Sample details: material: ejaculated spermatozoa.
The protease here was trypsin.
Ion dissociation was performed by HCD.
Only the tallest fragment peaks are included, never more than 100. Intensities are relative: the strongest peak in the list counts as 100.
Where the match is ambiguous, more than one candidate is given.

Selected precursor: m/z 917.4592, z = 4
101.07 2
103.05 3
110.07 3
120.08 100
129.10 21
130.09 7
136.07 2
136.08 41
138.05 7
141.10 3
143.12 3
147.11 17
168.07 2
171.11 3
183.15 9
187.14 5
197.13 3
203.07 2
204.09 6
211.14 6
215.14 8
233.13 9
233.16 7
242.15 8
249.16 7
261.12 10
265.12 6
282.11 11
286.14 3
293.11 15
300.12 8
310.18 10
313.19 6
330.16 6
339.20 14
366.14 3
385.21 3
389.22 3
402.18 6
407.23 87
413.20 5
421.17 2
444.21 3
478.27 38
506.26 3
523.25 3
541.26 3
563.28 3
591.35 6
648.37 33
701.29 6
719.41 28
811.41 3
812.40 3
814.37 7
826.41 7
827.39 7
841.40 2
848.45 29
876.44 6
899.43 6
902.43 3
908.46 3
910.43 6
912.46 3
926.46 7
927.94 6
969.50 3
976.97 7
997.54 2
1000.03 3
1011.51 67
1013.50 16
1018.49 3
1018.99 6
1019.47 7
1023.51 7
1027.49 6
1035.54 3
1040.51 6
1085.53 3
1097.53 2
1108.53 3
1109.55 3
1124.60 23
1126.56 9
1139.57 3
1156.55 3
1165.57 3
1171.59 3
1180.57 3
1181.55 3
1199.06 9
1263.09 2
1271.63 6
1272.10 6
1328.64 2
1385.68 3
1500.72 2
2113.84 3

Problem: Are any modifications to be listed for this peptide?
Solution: Yes. Modification entry: carbamidomethylation on C6.

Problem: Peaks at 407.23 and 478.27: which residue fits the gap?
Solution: The difference is 71.04, which corresponds to alanine (A), residue mass 71.04.

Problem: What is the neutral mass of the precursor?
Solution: First m/z − 1.00728, then × 4: 3665.808 Da.

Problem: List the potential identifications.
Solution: DSPIQC[+57.0215]IQAIAENRADAVTLDGGFIYEAGLAPYK
Reliability: firm

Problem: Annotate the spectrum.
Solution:
m/z 120.08: Imm-F
m/z 407.23: y3
m/z 1011.51: y9
m/z 136.08: Imm-Y
m/z 478.27: y4
m/z 648.37: y6
m/z 848.45: y8
m/z 719.41: y7
m/z 1124.60: y10
m/z 129.10: y1-H2O
m/z 147.11: y1
m/z 293.11: int(YE)
m/z 339.20: int(PIQ)
m/z 282.11: b3-H2O
m/z 310.18: y2
m/z 261.12: int(PY)
m/z 1126.56: b10
m/z 233.13: int(PY-CO)
m/z 183.15: int(PI-CO)
m/z 215.14: int(TL)
m/z 242.15: int(IQ)
m/z 300.12: b3
m/z 976.97: b18++
m/z 814.37: b7
m/z 130.09: y1-NH3
m/z 591.35: y5
m/z 1018.99: b19-NH3++
m/z 211.14: int(PI)
m/z 313.19: int(IQA)
m/z 402.18: int(IQC[+57.0215])
m/z 701.29: b6
m/z 265.12: int(YE-CO)
m/z 330.16: int(TLD)
m/z 1272.10: b24++
m/z 1027.49: b19++
m/z 187.14: int(TL-CO)
m/z 413.20: b4
m/z 506.26: y9++
m/z 1018.49: b19-H2O++
m/z 1108.53: b10-H2O
m/z 197.13: int(TL-H2O)
m/z 385.21: a4
m/z 143.12: int(AV-CO)
m/z 171.11: int(AV)
m/z 541.26: b5
m/z 1085.53: y30+++
m/z 389.22: y3-H2O
m/z 523.25: b5-H2O
m/z 286.14: int(DAV)
m/z 1180.57: b11-NH3
m/z 101.07: Imm-Q
m/z 1328.64: b25++
m/z 421.17: int(YEAG)
m/z 1500.72: y14
m/z 1263.09: b24-H2O++
m/z 203.07: b2